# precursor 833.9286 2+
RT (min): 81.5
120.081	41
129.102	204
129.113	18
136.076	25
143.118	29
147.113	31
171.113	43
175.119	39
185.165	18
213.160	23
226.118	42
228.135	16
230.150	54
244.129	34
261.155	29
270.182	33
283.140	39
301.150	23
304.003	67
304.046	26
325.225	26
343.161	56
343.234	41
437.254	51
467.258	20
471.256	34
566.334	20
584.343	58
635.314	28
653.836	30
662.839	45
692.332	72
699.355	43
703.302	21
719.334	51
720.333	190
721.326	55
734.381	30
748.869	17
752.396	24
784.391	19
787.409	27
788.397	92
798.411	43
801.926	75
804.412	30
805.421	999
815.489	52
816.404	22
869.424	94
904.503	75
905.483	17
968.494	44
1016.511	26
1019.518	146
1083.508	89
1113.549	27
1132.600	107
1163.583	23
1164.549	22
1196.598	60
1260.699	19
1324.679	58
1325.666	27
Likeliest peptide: VAGDKLDVAVM(ox)DYVR [confident, 99%]
Formula: C72H119N19O24S; Theoretical neutral mass: 1665.8396 Da; Precursor error: +1.8 ppm; Intensity explained: 60%; Cleavages seen: 10 of 14; From protein: Cell shape-determining protein MreB (mreB, A0AAI8MQJ2); Residues: 188-202; Organism: Helicobacter cinaedi; Measured neutral mass: 1665.843 Da; Stretches of unproven order: A9-D12, Y13-V14
Interpreted peaks: y1 = 175.119 | y3 = 437.254 | y7 = 869.424 | y8 = 968.494 | y9 = 1083.508 | y10 = 1196.598 | y11 = 1324.679 | y11++ = 662.839 | y13++ = 748.869 | y14++ = 784.391 | b2 = 171.113 | b3 = 228.135 | b4 = 343.161 | b5 = 471.256 | b6 = 584.343 | b7 = 699.355 | y5-CH4SO = 635.314 | y6-CH4SO = 734.381 | y7-CH4SO = 805.421 | y9-CH4SO = 1019.518 | y10-CH4SO = 1132.600 | y11-CH4SO = 1260.699 | y11-H2O++ = 653.836 | y14-CH4SO++ = 752.396 | b6-H2O = 566.334 | a2 = 143.118 | prec-CH4SO++ = 801.926 | int(VAV) = 270.182 | int(GDK) = 301.150 | immonium R = 129.113 | immonium Y = 136.076

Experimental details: This sample is of Helicobacter cinaedi CCUG 18818 = ATCC BAA-847 origin. Experimental condition: strain: ATCC BAA-847. The protease here was trypsin. MS/MS acquired on Q Exactive HF.